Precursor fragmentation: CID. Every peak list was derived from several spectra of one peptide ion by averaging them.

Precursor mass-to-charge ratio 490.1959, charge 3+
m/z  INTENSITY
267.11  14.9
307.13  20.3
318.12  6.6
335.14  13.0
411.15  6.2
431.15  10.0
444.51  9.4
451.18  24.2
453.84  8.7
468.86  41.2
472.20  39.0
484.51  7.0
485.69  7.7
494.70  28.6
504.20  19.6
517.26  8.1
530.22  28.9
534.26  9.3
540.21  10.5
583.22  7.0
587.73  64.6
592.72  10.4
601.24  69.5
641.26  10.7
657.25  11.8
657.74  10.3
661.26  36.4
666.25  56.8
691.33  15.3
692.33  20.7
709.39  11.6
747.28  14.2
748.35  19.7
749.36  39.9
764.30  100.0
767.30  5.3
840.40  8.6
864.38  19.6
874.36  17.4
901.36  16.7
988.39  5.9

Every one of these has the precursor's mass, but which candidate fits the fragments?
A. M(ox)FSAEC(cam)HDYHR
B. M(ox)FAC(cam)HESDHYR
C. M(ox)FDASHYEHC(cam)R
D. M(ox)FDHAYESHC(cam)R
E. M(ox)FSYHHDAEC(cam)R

Best fit: C

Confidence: confident, 99%
Peaks accounted for: a2 = 267.11, y2-NH3 = 318.12, y2 = 335.14, DASH internal = 411.15, y6 2+ = 451.18, parent-CH4SO 3+ = 468.86, y3 = 472.20, parent-NH3 3+ = 484.51, y7-H2O 2+ = 485.69, y7 2+ = 494.70, b5-CH4SO = 504.20, y8 2+ = 530.22, y4-H2O = 583.22, y9 2+ = 587.73, y4 = 601.24, b6-CH4SO = 641.26, y10 2+ = 661.26, y5-NH3 = 747.28, y5 = 764.30, y6 = 901.36, y7 = 988.39